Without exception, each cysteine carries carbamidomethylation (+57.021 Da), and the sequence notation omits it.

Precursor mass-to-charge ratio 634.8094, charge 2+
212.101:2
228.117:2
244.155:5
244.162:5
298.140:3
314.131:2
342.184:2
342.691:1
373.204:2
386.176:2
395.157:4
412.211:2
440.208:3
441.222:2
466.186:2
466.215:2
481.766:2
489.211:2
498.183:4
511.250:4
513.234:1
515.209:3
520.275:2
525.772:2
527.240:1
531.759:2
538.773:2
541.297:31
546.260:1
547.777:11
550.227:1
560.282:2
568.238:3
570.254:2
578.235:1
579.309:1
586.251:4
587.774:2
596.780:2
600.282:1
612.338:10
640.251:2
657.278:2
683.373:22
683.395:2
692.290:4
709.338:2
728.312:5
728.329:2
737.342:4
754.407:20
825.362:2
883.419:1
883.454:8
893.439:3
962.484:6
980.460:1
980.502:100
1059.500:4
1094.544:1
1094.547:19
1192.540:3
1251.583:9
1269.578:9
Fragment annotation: internal-NP 212.101; y2 244.162; internal-PEA 298.140; y7++ 342.184; y3 373.204; b5-NH3 498.183; b5 515.209; y11-H2O++ 538.773; y5 541.297; y11++ 547.777; b6-H2O 568.238; b6 586.251; y6 612.338; b7-NH3 640.251; b7 657.278; y7 683.373; b8 728.329; y8 754.407; b9 825.362; y9 883.454; y10-H2O 962.484; y10 980.502; y11 1094.547
Matches:
1) SSNPEAAAPAEPK | 99%
PTMs: none; Monoisotopic mass: 1267.6044 Da; Mass error: -0.2 ppm; Share of listed intensity explained: 71%; Backbone bonds with an ion: 10 of 12; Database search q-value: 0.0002; Protein: Small ribosomal subunit protein uS9 (rpsI, B8H554); Protein positions: 14-26; Taxon: Caulobacter vibrioides; Neutral mass: 1267.604 Da; Cleavage: one end was not made by the enzyme; Stretches of unproven order: P12-K13

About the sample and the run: Taxonomy: Caulobacter vibrioides NA1000. Enzyme: trypsin. Measured on timsTOF Pro.